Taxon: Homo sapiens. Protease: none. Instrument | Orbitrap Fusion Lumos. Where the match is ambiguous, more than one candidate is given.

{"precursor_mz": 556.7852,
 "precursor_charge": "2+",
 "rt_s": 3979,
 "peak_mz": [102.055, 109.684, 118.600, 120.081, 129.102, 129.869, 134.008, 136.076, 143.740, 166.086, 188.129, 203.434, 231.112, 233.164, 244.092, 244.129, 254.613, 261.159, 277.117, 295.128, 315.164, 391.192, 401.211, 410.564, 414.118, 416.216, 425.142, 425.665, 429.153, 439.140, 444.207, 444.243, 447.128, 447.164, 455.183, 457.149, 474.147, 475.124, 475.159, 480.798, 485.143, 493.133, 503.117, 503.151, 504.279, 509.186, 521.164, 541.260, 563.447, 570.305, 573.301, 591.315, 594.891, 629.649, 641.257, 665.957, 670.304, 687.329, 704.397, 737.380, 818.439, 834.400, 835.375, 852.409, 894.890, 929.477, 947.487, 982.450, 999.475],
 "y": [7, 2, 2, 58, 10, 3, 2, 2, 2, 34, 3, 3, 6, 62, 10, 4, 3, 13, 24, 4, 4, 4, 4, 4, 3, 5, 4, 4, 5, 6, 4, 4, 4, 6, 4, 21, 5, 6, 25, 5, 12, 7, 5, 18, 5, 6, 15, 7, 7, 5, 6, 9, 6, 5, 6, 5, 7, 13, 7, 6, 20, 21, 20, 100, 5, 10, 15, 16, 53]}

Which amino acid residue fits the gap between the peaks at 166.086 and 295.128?
Here the gap is 129.042, a match for glutamate (E) with its residue mass of 129.043.

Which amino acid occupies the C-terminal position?
It is phenylalanine (F).

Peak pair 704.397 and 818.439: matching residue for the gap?
The residue matching the gap of 114.042 is asparagine (N), residue mass 114.043.

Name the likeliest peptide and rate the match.
LFDKSINEF (near certain)

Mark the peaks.
immonium E	102.055
immonium F	120.081
y_1+	166.086
a_2+	233.164
internal NE	244.092
b_4-NH3++	244.129
b_2+	261.159
y_2-H2O+	277.117
y_2+	295.128
internal SIN	315.164
b_7-NH3++	401.211
internal SINE	444.207
internal DKSI	444.243
b_4+	504.279
b_5-H2O+	573.301
b_5+	591.315
b_6+	704.397
y_6+	737.380
b_7+	818.439
y_7-H2O+	834.400
y_7-NH3+	835.375
y_7+	852.409
b_8-H2O+	929.477
b_8+	947.487
y_8-NH3+	982.450
y_8+	999.475

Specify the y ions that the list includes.
y1, y2, y6, y7 and y8.